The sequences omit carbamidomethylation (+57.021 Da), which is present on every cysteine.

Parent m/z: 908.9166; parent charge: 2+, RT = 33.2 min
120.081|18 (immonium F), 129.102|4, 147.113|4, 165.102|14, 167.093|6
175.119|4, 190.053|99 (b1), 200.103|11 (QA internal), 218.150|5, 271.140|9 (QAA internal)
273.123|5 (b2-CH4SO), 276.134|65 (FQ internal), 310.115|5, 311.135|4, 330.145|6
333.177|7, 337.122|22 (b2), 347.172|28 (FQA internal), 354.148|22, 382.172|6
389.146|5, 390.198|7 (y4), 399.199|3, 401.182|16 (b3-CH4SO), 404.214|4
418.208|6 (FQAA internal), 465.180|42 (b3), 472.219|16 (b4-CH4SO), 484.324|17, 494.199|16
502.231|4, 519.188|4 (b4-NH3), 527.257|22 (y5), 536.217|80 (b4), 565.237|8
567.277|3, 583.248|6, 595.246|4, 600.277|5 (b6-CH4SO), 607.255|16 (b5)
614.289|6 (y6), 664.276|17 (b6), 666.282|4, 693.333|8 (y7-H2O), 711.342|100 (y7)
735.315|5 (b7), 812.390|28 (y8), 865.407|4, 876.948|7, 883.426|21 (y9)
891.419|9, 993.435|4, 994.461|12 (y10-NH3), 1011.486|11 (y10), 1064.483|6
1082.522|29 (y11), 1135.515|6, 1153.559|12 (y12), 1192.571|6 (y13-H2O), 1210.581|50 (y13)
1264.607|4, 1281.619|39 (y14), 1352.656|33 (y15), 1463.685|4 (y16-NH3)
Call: (+42.01)-M(+15.99)FQAAGAAQATPSHDAKG
Conf.: 99%
Elemental formula: C76H117N23O27S | Theoretical neutral mass: 1815.8210 Da | Precursor mass error: -1.3 ppm | Matched intensity: 81% | Backbone bonds with an ion: 14 of 17 | Protein match: LIM domain-containing protein 2 (LIMD2, Q9BT23) | Protein positions: 1-18 | Species: Homo sapiens | Measured neutral mass: 1815.819 Da | Residues whose order the peaks leave open: D15-G18

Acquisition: The sample originates from Homo sapiens. The sample: clinical group: histologically normal; time: adult; material: B cells; extract: SDS-PAGE gel protein fractionation; method: gel fractionation, LTQ Orbitrap Elite; fraction: 23. Fragmentation: HCD.